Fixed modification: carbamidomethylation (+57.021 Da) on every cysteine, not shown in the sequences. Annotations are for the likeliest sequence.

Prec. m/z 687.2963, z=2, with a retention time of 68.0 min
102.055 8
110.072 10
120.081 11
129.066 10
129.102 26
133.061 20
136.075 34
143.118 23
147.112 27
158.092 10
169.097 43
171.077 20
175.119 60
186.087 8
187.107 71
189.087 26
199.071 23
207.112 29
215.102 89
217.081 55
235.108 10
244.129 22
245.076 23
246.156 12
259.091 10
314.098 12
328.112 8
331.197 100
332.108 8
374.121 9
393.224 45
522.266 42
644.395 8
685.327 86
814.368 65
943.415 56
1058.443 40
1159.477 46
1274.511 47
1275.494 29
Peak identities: 102.06: imm. E, 120.08: imm. F, 136.08: imm. Y, 158.09: y1-NH3+, 175.12: y1+, 187.11: a2+, 189.09: int. DT-CO, 199.07: int. DT-H2O, 215.10: b2+, 217.08: int. DT, 245.08: int. DE, 246.16: y2+, 259.09: int. EE, 314.10: int. DTD-H2O, 332.11: int. DTD, 374.12: int. DEE, 393.22: y3+, 522.27: y4+, 685.33: y5+, 814.37: y6+, 943.42: y7+, 1058.44: y8+, 1159.48: y9+, 1274.51: y10+
Best match: VDTDEEYEFAR (99%)
Modifications: none | Chemical formula: C59H84N14O24 | Mass error: -0.2 ppm | Backbone bonds with an ion: 10 of 10 | Residues whose order the peaks leave open: none

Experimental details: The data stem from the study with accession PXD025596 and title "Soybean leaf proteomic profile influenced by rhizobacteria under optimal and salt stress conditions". The specimen is from Glycine max. Recorded for this sample: material: leaf; setting: growth chamber, vermiculite; time: 28 days after planting. Proteins were cut into peptides with trypsin. Mass spectrometer: Q Exactive HF.